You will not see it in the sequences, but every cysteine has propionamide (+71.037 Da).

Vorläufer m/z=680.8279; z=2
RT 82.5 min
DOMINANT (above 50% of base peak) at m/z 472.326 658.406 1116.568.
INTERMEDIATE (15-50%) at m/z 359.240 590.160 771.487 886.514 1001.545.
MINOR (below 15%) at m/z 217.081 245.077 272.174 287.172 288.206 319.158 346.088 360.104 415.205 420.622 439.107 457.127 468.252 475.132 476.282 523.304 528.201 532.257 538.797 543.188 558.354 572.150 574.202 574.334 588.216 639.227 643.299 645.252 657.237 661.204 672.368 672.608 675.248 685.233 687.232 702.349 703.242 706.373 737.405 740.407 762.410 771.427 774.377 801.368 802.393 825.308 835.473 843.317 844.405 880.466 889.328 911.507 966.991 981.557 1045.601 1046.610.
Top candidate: DEDDDLWIALR [confident]
Error: +7.8 ppm
Explained intensity: 74%
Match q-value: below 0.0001
Protein match: Syntaxin-binding protein 1 (STXBP1, P61764)
Position in protein: 282-292
Species: Homo sapiens
Precursor neutral mass: 1359.641 Da
Termini: one end was not made by the enzyme
Order not shown by the fragments: D1-E2, L10-R11
Assigned peaks:
m/z 288.206: y2
m/z 359.240: y3
m/z 472.326: y4
m/z 658.406: y5
m/z 771.487: y6
m/z 886.514: y7
m/z 1001.545: y8
m/z 1116.568: y9
m/z 245.077: b2
m/z 360.104: b3
m/z 475.132: b4
m/z 590.160: b5
m/z 703.242: b6
m/z 889.328: b7
m/z 457.127: b4-H2O
m/z 572.150: b5-H2O
m/z 685.233: b6-H2O
m/z 217.081: a2
m/z 675.248: a6
m/z 346.088: int(DDD)

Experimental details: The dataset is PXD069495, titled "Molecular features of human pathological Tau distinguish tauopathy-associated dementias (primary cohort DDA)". This sample is of Homo sapiens origin. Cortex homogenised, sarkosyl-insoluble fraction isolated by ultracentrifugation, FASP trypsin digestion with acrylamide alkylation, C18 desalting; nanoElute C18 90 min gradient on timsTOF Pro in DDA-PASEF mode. Sample details: material: cerebral cortex; clinical group: Alzheimer disease; extract: sarkosyl-insoluble fraction. Digestion of the proteins employed trypsin. Recorded on timsTOF Pro.